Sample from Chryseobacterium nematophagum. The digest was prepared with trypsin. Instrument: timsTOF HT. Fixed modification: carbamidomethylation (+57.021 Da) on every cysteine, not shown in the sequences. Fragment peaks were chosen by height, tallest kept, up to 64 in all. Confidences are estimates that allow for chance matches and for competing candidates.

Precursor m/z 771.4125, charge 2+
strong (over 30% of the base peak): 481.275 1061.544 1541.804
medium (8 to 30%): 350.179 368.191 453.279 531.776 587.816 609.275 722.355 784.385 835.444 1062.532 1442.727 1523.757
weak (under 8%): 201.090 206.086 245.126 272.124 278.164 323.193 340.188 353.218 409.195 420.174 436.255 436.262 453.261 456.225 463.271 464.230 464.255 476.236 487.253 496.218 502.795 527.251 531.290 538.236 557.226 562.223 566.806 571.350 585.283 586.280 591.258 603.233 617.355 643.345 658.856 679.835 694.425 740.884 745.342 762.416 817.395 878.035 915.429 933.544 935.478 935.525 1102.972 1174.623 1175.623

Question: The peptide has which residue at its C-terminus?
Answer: The residue is lysine (K).

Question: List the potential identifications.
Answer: (-17.03)-QKQIPEILAEMMK (confidence 99%)

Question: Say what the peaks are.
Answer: 340.188 (internal-IPE), 350.179 (b3-H2O), 368.191 (b3), 409.195 (y3), 463.271 (b4-H2O), 464.255 (b4-NH3), 481.275 (b4), 502.795 (b9++), 538.236 (y4), 587.816 (y10++), 591.258 (y5-H2O), 609.275 (y5), 722.355 (y6), 835.444 (y7), 933.544 (b8), 1061.544 (y9), 1174.623 (y10), 1175.623 (y10 iso1), 1541.804 (parent)

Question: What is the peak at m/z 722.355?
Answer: The peak at m/z 722.355 comes from y6, that is, the last 6 residues (LAEMMK), charge 1+.